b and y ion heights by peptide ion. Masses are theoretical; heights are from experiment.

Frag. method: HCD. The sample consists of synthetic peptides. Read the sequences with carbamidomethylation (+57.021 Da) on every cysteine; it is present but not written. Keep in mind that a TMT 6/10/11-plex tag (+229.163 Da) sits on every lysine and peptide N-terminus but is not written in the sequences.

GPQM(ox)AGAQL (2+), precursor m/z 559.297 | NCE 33
132.10 [11] [y1]
260.16 [42] [y2]
287.19 [5] [b1]
331.20 [5] [y3]
512.30 [84] [b3]
659.34 [61] [b4]
730.38 [53] [b5]
787.40 [84] [b6]
858.43 [100] [b7]
986.49 [16] [b8]

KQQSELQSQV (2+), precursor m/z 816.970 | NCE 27
246.14 [5] [y2]
333.18 [9] [y3]
461.24 [5] [y4]
530.31 [13] [b5(2+)]
574.32 [4] [y5]
586.86 [19] [b6(2+)]
587.43 [5] [b1]
650.88 [83] [b7(2+)]
694.40 [44] [b8(2+)]
715.49 [2] [b2]
758.43 [100] [b9(2+)]
843.55 [5] [b3]
918.45 [2] [y8]
930.58 [3] [b4]
1059.62 [9] [b5]
1172.70 [10] [b6]
1300.76 [8] [b7]
1387.79 [5] [b8]

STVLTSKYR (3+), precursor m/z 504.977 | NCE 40
175.12 [79] [y1]
317.20 [19] [b1]
338.18 [7] [y2]
348.22 [5] [y3(2+)]
391.74 [10] [y4(2+)]
418.25 [60] [b2]
442.26 [7] [y5(2+)]
498.81 [12] [y6(2+)]
517.32 [100] [b3]
548.34 [10] [y7(2+)]
588.37 [33] [b7(2+)]
598.86 [24] [y8(2+)]
630.40 [38] [b4]
669.91 [36] [b8(2+)]
695.44 [5] [y3]
731.45 [12] [b5]
782.47 [12] [y4]
818.48 [5] [b6]
883.52 [24] [y5]
996.60 [19] [y6]